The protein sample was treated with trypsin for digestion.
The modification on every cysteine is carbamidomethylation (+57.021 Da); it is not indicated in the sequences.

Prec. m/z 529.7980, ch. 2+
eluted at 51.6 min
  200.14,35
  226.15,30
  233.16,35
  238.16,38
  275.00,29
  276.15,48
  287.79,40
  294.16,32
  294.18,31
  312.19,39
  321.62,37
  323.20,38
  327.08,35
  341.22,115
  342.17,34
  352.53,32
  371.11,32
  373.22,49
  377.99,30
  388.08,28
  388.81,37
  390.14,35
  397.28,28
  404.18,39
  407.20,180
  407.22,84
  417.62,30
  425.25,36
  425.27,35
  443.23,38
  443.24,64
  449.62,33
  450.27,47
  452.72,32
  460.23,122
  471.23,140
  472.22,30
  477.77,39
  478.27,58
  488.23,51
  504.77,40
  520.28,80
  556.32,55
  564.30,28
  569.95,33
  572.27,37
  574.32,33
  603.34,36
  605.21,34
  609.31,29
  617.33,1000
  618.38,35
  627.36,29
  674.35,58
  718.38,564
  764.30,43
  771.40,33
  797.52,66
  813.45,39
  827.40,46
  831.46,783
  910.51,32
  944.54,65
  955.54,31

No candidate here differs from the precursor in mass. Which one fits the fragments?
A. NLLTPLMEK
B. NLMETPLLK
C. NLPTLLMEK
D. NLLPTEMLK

NLLTPLMEK, listed as A. Matched b and y ions per candidate: 7 for A, 2 for B, 4 for C and 5 for D.

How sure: 99%
What each peak is: 617.33 y5 | 831.46 y7 | 718.38 y6 | 407.20 y3 | 341.22 b3 | 407.22 y7-H2O²⁺ | 520.28 y4 | 944.54 y8 | 813.45 y7-H2O | 312.19 LTP internal | 323.20 b3-H2O | 443.23 TPLM internal | 200.14 a2 | 425.27 LLTP internal | 294.18 LTP-H2O internal